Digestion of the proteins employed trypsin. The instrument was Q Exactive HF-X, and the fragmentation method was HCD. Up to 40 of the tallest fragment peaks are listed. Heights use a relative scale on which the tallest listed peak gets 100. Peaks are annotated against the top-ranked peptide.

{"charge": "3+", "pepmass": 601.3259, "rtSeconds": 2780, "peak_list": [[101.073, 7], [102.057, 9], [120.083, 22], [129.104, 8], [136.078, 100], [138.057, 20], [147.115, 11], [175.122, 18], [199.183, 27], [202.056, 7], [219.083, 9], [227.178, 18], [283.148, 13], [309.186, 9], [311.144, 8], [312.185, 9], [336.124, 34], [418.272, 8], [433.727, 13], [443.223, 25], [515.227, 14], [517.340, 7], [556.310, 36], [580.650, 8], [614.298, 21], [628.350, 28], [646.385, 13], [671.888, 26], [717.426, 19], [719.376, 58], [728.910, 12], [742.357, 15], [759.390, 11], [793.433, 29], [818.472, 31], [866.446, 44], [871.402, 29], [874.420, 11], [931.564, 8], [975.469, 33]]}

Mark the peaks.
147.12 is y1 | 418.27 is y4 | 517.34 is y5 | 646.39 is y6 | 717.43 is y7 | 818.47 is y8 | 931.56 is y9 | 515.23 is b4 | 614.30 is b5 | 742.36 is b6 | 871.40 is b7 | 129.10 is y1-H2O | 102.06 is a1 | 101.07 is immonium Q

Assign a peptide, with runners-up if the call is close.
ERDNVQELTAEVTAVK
Match confidence: near certain
Alternative assignments: nothing close
Looks chimeric with: DGYFYIMHR/2 at m/z 601.29, with 175.12 is y1 | 312.19 is y2 | 336.12 is b3 | 443.22 is y3 | 556.31 is y4 | 719.38 is y5 | 866.45 is y6